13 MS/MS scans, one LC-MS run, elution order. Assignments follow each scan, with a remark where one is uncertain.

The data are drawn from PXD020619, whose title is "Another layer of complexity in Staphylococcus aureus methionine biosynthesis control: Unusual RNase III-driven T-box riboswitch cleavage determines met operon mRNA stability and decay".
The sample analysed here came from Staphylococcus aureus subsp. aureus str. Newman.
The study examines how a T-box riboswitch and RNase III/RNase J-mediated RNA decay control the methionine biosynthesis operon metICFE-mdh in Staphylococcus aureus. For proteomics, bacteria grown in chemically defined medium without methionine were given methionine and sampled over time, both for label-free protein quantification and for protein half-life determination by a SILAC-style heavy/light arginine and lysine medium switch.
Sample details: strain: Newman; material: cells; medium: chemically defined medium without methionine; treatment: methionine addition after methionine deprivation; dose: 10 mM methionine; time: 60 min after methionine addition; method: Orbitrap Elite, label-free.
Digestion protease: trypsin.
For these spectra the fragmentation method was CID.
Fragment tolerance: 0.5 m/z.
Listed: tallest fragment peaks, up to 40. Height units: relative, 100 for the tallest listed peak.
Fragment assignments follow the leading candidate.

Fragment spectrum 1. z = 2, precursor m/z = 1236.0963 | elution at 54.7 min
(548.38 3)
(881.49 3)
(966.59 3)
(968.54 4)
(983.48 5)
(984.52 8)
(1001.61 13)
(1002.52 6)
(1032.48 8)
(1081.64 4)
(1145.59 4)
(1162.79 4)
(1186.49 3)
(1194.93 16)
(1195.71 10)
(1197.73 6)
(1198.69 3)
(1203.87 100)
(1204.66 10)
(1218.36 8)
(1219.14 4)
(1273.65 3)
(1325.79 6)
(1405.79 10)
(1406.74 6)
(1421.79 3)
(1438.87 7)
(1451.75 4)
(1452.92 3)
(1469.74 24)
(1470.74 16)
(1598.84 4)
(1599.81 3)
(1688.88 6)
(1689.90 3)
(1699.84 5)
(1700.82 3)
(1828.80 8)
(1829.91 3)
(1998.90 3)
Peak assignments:
548.38 y5
1032.48 y9
1145.59 y10 +L
1273.65 y11 +Q
1469.74 y13 +PV
1598.84 y14 +E
1699.84 y15 +T
1828.80 y16 +E
1998.90 y18 +GI
1001.61 b9
1197.73 b11 +PV
1325.79 b12 +Q
1438.87 b13 +L
1688.88 b15 +SY
1451.75 y13-18
983.48 b9-18
984.52 b9-17
1081.64 b10-17
1421.79 b13-17
1002.52 b9 13C
1198.69 b11 13C
1452.92 y13-18 13C
1470.74 y13 13C
1599.81 y14 13C
1689.90 b15 13C
1700.82 y15 13C
1829.91 y16 13C
Leading candidate: KNTQGIETEPVQLSYSM[Oxidation]SAQDK with an M+1 precursor - very strong
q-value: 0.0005; From protein: Glucose-6-phosphate 1-dehydrogenase (zwf, A0A0H3KGM7)

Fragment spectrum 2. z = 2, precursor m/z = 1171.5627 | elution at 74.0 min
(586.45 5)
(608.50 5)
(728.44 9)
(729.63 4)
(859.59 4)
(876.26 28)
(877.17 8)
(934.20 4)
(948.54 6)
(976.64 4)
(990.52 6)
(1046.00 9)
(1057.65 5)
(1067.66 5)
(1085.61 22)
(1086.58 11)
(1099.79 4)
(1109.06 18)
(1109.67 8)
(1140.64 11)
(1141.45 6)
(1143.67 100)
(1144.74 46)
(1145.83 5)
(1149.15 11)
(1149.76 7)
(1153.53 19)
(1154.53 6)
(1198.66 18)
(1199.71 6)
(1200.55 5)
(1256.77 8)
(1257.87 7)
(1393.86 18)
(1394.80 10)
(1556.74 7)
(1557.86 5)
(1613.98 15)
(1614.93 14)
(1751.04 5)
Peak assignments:
1143.67 y11
1256.77 y12 +I
1393.86 y13 +H
1556.74 y14 +Y
1613.98 y15 +G
1751.04 y16 +H
876.26 y16^2+
728.44 b6
948.54 b8 +GY
1085.61 b9 +H
1198.66 b10 +I
1067.66 b9-18
1057.65 a9
729.63 b6 13C
1086.58 b9 13C
1144.74 y11 13C
1199.71 b10 13C
1257.87 y12 13C
1394.80 y13 13C
1557.86 y14 13C
1614.93 y15 13C
Leading candidate: SFQIDHGYHIPAAEVAETEAR with an M+1 precursor - strong
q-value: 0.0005; From protein: Probable quinol oxidase subunit 1 (qoxB, Q99V37)

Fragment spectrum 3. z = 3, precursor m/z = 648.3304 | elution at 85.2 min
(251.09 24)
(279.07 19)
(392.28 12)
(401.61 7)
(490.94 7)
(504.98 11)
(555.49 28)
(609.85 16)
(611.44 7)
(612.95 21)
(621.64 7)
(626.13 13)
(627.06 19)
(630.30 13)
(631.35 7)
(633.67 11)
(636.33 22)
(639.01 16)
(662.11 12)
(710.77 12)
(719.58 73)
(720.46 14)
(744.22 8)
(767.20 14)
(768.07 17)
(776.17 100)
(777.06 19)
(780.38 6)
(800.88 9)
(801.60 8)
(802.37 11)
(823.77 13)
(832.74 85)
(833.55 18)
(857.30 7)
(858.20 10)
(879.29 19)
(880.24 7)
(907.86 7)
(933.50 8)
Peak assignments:
780.38 y6
879.29 y7 +V
662.11 y11^2+
719.58 y12^2+ +D
776.17 y13^2+ +I
832.74 y14^2+ +L
279.07 b2 +DY
392.28 b3 +L
768.07 b13^2+
251.09 a2
555.49 y14^3+ or b14-18^3+
880.24 y7 13C
Leading candidate: DYLIDSDKLVEKDFNK with an M+1 precursor - very strong
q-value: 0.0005; From protein: 4-amino-4-deoxychorismate lyase (pabC, A0A0H3KBG6)

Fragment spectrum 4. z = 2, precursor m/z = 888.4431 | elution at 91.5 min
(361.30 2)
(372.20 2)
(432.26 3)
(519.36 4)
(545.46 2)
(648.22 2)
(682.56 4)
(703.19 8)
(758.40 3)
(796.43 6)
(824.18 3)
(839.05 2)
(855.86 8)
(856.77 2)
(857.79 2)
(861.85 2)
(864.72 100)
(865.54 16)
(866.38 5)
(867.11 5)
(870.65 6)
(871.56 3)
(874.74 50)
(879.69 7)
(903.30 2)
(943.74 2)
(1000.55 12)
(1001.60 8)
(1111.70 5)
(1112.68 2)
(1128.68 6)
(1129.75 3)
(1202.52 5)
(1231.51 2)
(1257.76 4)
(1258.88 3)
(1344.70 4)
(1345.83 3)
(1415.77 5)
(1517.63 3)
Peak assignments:
361.30 y3 +TLK
432.26 y4 +A
545.46 y5 +L
682.56 y6 +H
796.43 y7 +N
943.74 y8 +F
1000.55 y9 +G
1128.68 y10 +Q
1257.76 y11 +E
703.19 y12^2+ +F
372.20 b3 +M[Oxidation]LE[Dehydrated]
519.36 b4 +F
648.22 b5 +E
1231.51 b10
1344.70 b11 +L
1415.77 b12 +A
1111.70 y10-17
758.40 b6-18
879.69 precursor-18^2+
1001.60 y9 13C
1112.68 y10-17 13C
1129.75 y10 13C
1258.88 y11 13C
1345.83 b11 13C
Leading candidate: M[Oxidation]LE[Dehydrated]FEQGFNHLATLK - strong
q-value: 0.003

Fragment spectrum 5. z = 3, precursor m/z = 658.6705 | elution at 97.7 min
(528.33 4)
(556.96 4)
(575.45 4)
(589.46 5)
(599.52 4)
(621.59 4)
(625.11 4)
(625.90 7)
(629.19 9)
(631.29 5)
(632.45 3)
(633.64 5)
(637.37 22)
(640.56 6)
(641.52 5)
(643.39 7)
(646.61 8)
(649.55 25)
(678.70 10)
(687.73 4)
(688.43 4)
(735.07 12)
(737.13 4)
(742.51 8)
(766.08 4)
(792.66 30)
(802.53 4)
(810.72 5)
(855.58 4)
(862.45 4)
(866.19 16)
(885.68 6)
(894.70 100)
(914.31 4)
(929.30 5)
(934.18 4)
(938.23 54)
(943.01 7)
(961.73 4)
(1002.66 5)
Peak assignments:
589.46 y5
688.43 y6 +V
556.96 y9^2+ +NYF
678.70 y11^2+ +NE
735.07 y12^2+ +L
792.66 y13^2+ +D
866.19 y14^2+ +F
894.70 y15^2+ +G
938.23 y16^2+ +S
862.45 b8
Leading candidate: VSGFDLNENYFVSGLK[Carbamidomethyl]K - moderate

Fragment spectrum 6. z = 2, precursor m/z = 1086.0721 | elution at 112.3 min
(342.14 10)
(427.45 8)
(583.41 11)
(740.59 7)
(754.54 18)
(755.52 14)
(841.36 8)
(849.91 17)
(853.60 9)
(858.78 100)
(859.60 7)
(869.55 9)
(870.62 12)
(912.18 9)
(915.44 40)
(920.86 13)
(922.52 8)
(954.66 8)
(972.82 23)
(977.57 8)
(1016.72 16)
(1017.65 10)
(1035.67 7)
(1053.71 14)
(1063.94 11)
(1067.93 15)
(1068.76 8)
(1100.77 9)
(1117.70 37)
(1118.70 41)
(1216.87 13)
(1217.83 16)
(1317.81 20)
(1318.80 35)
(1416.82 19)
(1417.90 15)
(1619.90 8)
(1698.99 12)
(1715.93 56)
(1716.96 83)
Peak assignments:
583.41 y5
755.52 y7 +GN[Deamidated]
870.62 y8 +D
1017.65 y9 +F
1118.70 y10 +T
1217.83 y11 +V
1318.80 y12 +T
1417.90 y13 +V
1619.90 y15 +SD
1716.96 y16 +P
858.78 y16^2+
915.44 y17^2+ +I
342.14 b3 +IID
754.54 b7
853.60 b8 +V
954.66 b9 +T
1053.71 b10 +V
1416.82 b13 +TFD
1698.99 y16-18
1035.67 b10-18
427.45 a4
Leading candidate: IIDIPSDVTVTFDGN[Deamidated]HVTVK - strong
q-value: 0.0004; From protein: Large ribosomal subunit protein uL6 (rplF, A6QJ77)

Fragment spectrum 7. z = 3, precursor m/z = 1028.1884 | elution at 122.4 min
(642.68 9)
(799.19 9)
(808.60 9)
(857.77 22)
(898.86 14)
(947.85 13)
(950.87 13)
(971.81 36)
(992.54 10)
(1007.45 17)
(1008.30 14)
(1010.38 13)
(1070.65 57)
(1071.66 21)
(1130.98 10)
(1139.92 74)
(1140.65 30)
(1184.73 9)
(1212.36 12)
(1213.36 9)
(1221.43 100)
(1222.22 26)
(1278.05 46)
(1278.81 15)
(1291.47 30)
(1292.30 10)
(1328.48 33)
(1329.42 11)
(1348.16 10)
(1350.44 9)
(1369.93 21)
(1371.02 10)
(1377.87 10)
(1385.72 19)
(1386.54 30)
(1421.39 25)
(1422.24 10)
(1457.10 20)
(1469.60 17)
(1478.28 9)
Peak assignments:
1070.65 y9
1369.93 y11 +WL
1139.92 y19^2+
1221.43 y20^2+ +Y
1278.05 y21^2+ +I
1328.48 y22^2+ +T
1385.72 y23^2+ +D
1421.39 y24^2+ +A
1457.10 y25^2+ +A
971.81 y25^3+
642.68 b7
857.77 b16^2+
950.87 b17^2+ +W
1007.45 b18^2+ +L
1291.47 b23^2+
1348.16 b24^2+ +I
1212.36 y20-18^2+
799.19 b15-18^2+
1071.66 y9 13C
1371.02 y11 13C
Leading candidate: VAAADTIYPFTQAENVWLPNKNDIIEK with a sodium ion in place of a proton (+21.982 Da) (unlocalised) - weak

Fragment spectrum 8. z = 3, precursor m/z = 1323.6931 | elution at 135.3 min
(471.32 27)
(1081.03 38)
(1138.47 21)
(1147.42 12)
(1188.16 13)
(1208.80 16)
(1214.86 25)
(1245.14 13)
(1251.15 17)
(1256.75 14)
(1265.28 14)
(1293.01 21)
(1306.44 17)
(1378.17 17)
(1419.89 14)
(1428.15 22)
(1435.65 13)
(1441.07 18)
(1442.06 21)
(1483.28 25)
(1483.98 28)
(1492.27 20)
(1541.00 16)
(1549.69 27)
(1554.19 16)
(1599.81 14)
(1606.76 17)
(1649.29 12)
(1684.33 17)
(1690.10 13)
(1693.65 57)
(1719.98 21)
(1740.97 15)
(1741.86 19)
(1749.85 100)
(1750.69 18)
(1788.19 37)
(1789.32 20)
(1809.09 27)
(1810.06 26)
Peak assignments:
471.32 y4
1214.86 y12
1441.07 y14 +II
1554.19 y15 +I
1788.19 y17 +PH
1081.03 y21^2+
1138.47 y22^2+ +D
1188.16 y23^2+ +V
1428.15 y27^2+
1492.27 y28^2+ +Q[Deamidated]
1606.76 y30^2+ +LD
1719.98 y32^2+ +NL
1147.42 y32^3+
1208.80 b22^2+
1265.28 b23^2+ +I
1378.17 b25^2+ +II
1435.65 b26^2+ +N
1693.65 b32^2+
1749.85 b33^2+ +I
1293.01 y25-18^2+
1740.97 b33-18^2+
1541.00 b29-18^2+ or y29-18^2+
1549.69 b29^2+ or y29^2+
1789.32 y17 13C
Leading candidate: SNTEVNLLDQ[Deamidated]HDDIVDSITAPHIIINTGATSVIPNIK - weak or SNTEVNLLDQHDDIVDSITAPHIIIN[Deamidated]TGATSVIPNIK - very weak or SNTEVN[Deamidated]LLDQHDDIVDSITAPHIIINTGATSVIPNIK - very weak
From protein: Pyridine nucleotide-disulfide oxidoreductase (NWMN_0557, A0A0H3KB76)

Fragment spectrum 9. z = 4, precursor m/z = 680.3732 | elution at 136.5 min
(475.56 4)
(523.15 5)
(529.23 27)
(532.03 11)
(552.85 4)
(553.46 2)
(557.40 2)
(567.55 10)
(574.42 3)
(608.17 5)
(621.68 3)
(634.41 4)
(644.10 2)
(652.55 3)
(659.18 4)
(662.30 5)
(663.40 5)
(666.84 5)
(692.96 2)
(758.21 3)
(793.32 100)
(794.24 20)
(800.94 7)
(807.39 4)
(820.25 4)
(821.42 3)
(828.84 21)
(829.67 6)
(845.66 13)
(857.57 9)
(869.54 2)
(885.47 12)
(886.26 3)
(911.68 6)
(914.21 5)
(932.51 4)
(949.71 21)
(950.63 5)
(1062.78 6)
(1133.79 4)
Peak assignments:
793.32 y15^2+
828.84 y16^2+ +A
885.47 y17^2+ +I
845.66 y24^3+
574.42 b6
949.71 b9 +FVE
1062.78 b10 +I
532.03 b10^2+
1133.79 b11 +A
567.55 b11^2+
557.40 b6-17
950.63 b9 13C
Leading candidate: LANFGAFVEIAPGVQ[Deamidated]GLVHISEIAHK - moderate

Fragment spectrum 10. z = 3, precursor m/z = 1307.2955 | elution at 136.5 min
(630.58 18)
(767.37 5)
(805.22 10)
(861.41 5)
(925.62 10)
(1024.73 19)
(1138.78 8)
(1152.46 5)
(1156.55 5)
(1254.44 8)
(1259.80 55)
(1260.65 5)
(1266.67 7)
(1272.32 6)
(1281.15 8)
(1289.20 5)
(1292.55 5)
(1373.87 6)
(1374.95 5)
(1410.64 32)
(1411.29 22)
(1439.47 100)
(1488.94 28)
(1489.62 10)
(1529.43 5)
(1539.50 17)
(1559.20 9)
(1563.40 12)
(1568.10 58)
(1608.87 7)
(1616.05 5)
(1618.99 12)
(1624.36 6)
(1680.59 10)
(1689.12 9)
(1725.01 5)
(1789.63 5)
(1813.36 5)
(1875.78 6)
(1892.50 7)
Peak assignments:
1259.80 y10
630.58 y10^2+
1608.87 y13 +YAD
805.22 y13^2+
861.41 y14^2+ +I
1138.78 y20^2+
1410.64 y25^2+
1439.47 y26^2+ +G
1488.94 y27^2+ +V
1539.50 y28^2+ +T
1568.10 y29^2+ +G
1624.36 y30^2+ +L
1689.12 y31^2+ +E
1156.55 b13
767.37 b8-18
925.62 b10-18
1024.73 b11-18
1266.67 b14-18
1813.36 b35-18^2+
1559.20 y29-17^2+ or y29-18^2+
1260.65 y10 13C
Leading candidate: GVSVEAELGTVGGQEDDVVADGIIYADPKEC[Carbamidomethyl]QELVEK with an M+1 precursor - very weak or GVSVEAELGTVGGQ[Deamidated]EDDVVADGIIYADPKEC[Carbamidomethyl]QELVEK - very weak

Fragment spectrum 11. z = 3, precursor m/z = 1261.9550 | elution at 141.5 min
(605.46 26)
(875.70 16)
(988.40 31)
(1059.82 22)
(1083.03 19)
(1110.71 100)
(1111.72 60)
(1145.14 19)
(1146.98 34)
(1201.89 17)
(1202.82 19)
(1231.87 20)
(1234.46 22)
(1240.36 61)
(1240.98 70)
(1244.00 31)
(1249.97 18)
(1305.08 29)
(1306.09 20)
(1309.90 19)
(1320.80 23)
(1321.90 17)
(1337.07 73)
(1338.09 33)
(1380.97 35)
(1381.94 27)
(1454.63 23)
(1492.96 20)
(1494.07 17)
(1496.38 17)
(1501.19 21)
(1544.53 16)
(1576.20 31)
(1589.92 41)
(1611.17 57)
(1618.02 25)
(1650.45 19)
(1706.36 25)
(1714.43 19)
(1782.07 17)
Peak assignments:
875.70 y7
988.40 y8 +I
1059.82 y9 +A
1309.90 y11 +SY
1380.97 y12 +A
1611.17 y14 +DD
1337.07 y24^2+
1589.92 y28^2+
605.46 b5
1110.71 b9
1320.80 b11 +PI
1492.96 b13 +GD
1454.63 b26^2+
1576.20 b28^2+ +NE
1706.36 b30^2+ +FI
1111.72 b9 13C
1321.90 b11 13C
1381.94 y12 13C
1494.07 b13 13C
Leading candidate: RHPVDVC[Carbamidomethyl]FVPIGDN[Deamidated]FTM[Oxidation]GIDDASYAINEFIKPK with an M+1 precursor - weak or RHPVDVC[Carbamidomethyl]FVPIGDNFTM[Oxidation]GIDDASYAINEFIKPK with an M+2 precursor - very weak
From protein: UPF0173 metal-dependent hydrolase NWMN_1601 (NWMN_1601, A6QHP1)

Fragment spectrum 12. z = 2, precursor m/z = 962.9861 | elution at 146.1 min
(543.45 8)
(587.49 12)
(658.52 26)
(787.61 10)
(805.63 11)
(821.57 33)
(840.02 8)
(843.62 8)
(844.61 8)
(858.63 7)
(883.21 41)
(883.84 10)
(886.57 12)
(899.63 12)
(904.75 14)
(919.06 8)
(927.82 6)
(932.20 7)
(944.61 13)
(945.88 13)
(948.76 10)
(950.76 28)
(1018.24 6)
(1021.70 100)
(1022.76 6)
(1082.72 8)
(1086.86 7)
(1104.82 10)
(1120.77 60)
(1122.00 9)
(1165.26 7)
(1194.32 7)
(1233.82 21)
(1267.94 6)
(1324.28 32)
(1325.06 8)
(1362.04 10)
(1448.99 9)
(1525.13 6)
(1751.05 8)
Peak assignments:
587.49 y5
658.52 y6 +A
821.57 y7 +Y
950.76 y8 +E
1021.70 y9 +A
1120.77 y10 +V
1233.82 y11 +L
1362.04 y12 +Q
1448.99 y13 +S
840.02 y15^2+ +DN[Deamidated]
805.63 b7
904.75 b8 +V
1104.82 b10 +AE
1267.94 b11 +Y
1751.05 b16
787.61 b7-18
886.57 b8-18
1086.86 b10-18
1022.76 y9 13C
Leading candidate: VFDN[Deamidated]SQLVAEYAADIIR - strong or VFDNSQ[Deamidated]LVAEYAADIIR - very weak
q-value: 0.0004; From protein: Uncharacterized protein (NWMN_1746, A0A0H3KHB9)

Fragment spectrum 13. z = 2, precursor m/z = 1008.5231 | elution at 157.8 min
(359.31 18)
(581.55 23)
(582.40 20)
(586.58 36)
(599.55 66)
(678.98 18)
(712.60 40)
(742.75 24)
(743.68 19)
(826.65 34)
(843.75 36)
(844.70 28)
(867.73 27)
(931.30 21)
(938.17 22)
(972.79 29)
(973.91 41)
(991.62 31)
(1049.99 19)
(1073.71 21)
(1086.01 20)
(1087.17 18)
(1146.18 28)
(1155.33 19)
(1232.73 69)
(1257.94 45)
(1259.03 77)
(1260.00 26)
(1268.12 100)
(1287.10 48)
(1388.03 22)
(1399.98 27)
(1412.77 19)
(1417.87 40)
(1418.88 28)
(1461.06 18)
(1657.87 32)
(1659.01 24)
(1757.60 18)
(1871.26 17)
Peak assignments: nothing assigned
Leading candidate: unidentified